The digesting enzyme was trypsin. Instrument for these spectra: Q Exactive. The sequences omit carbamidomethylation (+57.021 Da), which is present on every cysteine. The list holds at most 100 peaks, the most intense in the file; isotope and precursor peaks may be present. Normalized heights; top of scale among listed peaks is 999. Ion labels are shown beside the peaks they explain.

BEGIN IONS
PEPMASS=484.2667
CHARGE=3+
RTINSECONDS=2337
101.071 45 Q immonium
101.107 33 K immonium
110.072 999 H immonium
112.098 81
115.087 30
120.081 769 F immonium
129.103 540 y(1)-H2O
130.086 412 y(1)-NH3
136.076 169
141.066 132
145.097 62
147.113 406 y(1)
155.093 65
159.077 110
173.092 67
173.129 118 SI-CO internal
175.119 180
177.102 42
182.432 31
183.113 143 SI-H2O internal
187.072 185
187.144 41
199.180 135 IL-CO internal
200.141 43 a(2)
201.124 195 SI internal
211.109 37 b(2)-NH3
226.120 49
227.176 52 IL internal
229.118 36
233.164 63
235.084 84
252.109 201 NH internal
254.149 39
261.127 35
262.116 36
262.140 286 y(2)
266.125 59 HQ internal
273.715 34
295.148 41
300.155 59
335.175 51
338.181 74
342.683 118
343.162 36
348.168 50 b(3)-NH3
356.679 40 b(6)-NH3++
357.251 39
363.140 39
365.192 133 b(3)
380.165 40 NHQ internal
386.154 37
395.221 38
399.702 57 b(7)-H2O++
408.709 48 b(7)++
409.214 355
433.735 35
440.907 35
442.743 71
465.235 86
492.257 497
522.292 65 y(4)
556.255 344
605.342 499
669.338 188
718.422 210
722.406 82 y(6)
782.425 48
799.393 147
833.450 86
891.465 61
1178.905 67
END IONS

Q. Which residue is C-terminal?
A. Lysine, K.

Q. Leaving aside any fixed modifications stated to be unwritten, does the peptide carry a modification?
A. Nope.

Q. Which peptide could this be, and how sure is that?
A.
  INHQVHSILFDK (confidence 99%)
Probable second peptide in the scan: ADLLM(ox)AYR (2+, m/z 484.75): y(1) 175.119, b(2) 187.072, b(3) 300.155, y(2) 338.181, y(4) 556.255, y(5) 669.338, y(6) 782.425